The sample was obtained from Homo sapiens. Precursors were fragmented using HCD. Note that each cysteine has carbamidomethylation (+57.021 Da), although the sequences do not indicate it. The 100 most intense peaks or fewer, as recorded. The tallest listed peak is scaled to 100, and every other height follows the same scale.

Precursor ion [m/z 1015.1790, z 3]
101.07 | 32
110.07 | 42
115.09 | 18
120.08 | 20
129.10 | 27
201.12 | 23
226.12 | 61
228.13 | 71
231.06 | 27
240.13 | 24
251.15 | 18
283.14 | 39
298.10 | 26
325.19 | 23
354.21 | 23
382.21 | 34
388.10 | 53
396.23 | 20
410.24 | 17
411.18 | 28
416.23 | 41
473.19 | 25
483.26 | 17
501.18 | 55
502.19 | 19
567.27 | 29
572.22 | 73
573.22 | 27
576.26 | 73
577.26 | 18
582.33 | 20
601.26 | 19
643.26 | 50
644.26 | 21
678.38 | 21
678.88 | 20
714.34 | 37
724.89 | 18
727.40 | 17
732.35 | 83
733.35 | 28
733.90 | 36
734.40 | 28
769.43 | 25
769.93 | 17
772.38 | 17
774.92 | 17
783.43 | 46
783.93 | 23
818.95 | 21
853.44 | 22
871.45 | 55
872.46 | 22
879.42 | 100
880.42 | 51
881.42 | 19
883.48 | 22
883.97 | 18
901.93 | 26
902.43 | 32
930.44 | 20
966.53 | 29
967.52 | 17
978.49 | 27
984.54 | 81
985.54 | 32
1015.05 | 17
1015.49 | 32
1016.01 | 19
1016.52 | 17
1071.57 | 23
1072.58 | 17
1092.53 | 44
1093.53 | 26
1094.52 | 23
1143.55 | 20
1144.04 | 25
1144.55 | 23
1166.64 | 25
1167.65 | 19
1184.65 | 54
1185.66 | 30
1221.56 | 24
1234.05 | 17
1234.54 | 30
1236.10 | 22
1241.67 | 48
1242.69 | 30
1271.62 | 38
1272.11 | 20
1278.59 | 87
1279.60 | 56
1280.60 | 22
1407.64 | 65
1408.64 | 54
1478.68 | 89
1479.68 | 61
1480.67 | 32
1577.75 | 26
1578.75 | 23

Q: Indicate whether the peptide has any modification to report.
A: The answer is no.

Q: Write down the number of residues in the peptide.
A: Length: 27 residues.

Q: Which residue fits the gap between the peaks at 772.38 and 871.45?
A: The separation is 99.07, consistent with valine (V) at residue mass 99.07.

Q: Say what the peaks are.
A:
416.23  y3
576.26  y4
732.35  y6
879.42  y7
978.49  y8
1092.53  y9
1221.56  y10
1278.59  y11
1407.64  y12
1478.68  y13
1577.75  y14
901.93  y16++
930.44  y17++
772.38  b6
871.45  b7
984.54  b8
1071.57  b9
1184.65  b10
1241.67  b11
733.90  b13++
783.43  b14++
818.95  b15++
883.48  b16++
240.13  b2-H2O
853.44  b7-H2O
966.53  b8-H2O
1166.64  b10-H2O
724.89  b13-H2O++
774.92  b14-NH3++
201.12  internal IS
226.12  internal PQ
228.13  internal QV
251.15  internal HI
283.14  internal GPQ
298.10  internal CH
325.19  internal PQV
382.21  internal GPQV
396.23  internal LGPQ
411.18  internal CHI
101.07  immonium Q
110.07  immonium H
120.08  immonium F
577.26  y4 13C
733.35  y6 13C
734.40  b13++ 13C
783.93  b14++ 13C
872.46  b7 13C
880.42  y7 13C
881.42  y7 13C2
883.97  b16++ 13C
902.43  y16++ 13C
985.54  b8 13C
1072.58  b9 13C
1093.53  y9 13C
1167.65  b10-H2O 13C
1185.66  b10 13C
1279.60  y11 13C
1280.60  y11 13C2
1408.64  y12 13C
1479.68  y13 13C
1480.67  y13 13C2
1578.75  y14 13C

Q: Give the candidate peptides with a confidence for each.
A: EKKEEQVISLGPQVAEGENVFGVCHIF - secure

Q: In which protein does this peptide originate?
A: Small ribosomal subunit protein uS11 (RPS14, P62263), residues 8 to 34.

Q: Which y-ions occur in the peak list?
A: y3, y4, y6, y7, y8, y9, y10, y11, y12, y13, y14, y16 and y17.

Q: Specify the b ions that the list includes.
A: b6, b7, b8, b9, b10, b11, b13, b14, b15 and b16.